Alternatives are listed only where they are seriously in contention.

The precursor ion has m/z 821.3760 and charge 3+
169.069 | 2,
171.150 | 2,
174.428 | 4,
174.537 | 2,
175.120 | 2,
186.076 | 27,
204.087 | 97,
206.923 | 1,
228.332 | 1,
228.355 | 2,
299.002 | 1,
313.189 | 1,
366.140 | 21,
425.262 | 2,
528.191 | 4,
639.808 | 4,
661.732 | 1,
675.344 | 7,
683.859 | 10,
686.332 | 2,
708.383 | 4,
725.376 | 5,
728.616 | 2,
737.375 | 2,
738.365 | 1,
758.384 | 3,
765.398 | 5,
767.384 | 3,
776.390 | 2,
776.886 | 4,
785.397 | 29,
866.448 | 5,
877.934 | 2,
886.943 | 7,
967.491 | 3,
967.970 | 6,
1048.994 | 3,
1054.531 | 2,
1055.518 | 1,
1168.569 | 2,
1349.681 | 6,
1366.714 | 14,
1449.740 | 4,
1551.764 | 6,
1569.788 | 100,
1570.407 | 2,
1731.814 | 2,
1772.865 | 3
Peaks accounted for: a2 171.150, y1 175.120, ox HexNAc-H2O 186.076, ox HexNAc 204.087, b3 313.189, ox HexHexNAc 366.140, y3 425.262, ox Hex2HexNAc 528.191, Y0²⁺ 683.859, y6 708.383, b8-H2O 738.365, y7 765.398, Y1²⁺ 785.397, y8 866.448, Y2²⁺ 886.943, y9 967.491, Y3²⁺ 967.970, Y4²⁺ 1048.994, y10 1054.531, y11 1168.569, Y0 1366.714, Y1 1569.788, Y2 1772.865
Best candidate: VVN[Glycan:HexNAc3Hex3]STTGPGEHLR
Conf.: 0.90
Modifications: an N-glycan of composition HexNAc3Hex3 on N3; Calculated mass: 2461.0967 Da; Matched intensity: 83%; Bonds covered: 8 of 12; Protein: Thrombospondin-1 (Thbs1, P35441); Protein positions: 1065-1077; Order taken from the database: P8-E10, H11-L12

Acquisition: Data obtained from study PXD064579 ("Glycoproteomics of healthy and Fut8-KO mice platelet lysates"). Organism: Mus musculus. Sample details: material: platelet lysate; extract: HILIC glycopeptide enrichment of tryptic peptides. Proteins were proteolysed with trypsin. Spectra from Orbitrap Exploris 480, fragmentation method HCD.